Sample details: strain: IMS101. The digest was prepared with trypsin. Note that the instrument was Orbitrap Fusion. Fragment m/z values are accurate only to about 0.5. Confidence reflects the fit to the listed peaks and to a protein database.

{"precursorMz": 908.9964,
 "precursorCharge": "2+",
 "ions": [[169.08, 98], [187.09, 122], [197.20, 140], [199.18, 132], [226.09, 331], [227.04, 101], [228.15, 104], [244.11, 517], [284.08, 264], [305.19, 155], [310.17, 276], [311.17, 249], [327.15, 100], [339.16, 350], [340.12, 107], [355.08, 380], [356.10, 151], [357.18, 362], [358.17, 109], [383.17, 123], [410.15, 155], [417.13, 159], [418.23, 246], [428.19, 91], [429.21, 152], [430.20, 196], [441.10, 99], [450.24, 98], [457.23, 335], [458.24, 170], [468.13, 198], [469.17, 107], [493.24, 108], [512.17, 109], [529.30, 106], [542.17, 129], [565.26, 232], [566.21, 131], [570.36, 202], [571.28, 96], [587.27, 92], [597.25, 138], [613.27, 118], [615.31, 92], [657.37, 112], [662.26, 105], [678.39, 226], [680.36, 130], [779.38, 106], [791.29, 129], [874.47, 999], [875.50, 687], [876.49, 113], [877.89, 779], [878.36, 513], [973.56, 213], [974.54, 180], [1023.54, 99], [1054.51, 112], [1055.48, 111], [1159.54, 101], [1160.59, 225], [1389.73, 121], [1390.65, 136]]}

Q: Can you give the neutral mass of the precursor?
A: By the relation M = (m/z − 1.00728) × 2, M is 1815.978 Da.

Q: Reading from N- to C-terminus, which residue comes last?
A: K, lysine.

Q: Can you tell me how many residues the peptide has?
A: It contains 16 residues.

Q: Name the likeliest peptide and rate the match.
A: ENLATEWVPVLFLSAK [confident, 99%]

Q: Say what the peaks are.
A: 305.19 (y3); 418.23 (y4); 565.26 (y5); 678.39 (y6); 874.47 (y8); 973.56 (y9); 1159.54 (y10); 1389.73 (y12); 244.11 (b2); 357.18 (b3); 428.19 (b4); 529.30 (b5); 226.09 (b2-H2O); 339.16 (b3-H2O); 410.15 (b4-H2O); 512.17 (b5-NH3); 1023.54 (b9-NH3); 358.17 (b3 iso1); 875.50 (y8 iso1)

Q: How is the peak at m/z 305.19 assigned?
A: Peak at m/z 305.19, assigned y3: the last 3 residues (SAK), charge 1+.

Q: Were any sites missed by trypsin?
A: Missed sites: 0.